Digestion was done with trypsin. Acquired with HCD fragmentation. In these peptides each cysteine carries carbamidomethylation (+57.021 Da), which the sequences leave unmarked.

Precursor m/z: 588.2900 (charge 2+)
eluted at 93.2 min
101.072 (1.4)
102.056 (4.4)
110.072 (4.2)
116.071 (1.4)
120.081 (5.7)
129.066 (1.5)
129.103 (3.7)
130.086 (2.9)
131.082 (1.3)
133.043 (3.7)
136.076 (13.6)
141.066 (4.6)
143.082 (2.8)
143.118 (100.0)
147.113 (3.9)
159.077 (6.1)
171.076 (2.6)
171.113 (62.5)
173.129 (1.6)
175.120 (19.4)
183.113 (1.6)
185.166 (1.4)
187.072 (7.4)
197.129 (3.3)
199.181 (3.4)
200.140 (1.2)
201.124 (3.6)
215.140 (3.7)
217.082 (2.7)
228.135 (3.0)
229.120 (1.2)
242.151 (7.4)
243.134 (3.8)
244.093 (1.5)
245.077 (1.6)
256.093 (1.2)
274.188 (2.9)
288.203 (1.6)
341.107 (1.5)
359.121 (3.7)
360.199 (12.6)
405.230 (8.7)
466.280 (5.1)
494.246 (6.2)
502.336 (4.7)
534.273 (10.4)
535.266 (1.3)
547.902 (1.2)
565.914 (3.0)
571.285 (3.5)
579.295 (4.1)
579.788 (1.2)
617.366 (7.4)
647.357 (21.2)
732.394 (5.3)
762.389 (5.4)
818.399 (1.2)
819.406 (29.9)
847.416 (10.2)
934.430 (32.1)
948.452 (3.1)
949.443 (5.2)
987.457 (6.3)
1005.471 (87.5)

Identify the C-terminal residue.
That is arginine (R).

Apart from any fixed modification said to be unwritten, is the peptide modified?
No, there is none to report.

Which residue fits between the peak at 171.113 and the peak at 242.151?
The gap equals 71.038 and corresponds to alanine (A), which has a residue mass of 71.037.

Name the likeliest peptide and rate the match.
1. AVADGDLEMVR	secure

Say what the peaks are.
y1 (175.120) | y2 (274.188) | y3 (405.230) | y4 (534.273) | y5 (647.357) | y6 (762.389) | y7 (819.406) | y8 (934.430) | y9 (1005.471) | b2 (171.113) | b3 (242.151) | y9-H2O (987.457) | a2 (143.118) | internal-AD-CO (159.077) | internal-AD (187.072) | internal-DL-CO (201.124) | internal-LE-CO (215.140) | internal-DL (229.120) | internal-LE (243.134) | internal-ADG (244.093) | internal-ADGD (359.121) | imm(E) (102.056)

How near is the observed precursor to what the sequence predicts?
Referenced to the computed m/z of 588.2899, the error is +0.2 ppm.

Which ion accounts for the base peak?
That peak, m/z 143.118, is a2: the first 2 residues (AV), charge 1+, minus CO.

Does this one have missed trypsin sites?
Zero.

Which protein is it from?
Ankyrin repeat domain-containing protein 27 (ANKRD27, Q96NW4), residues 676 to 686.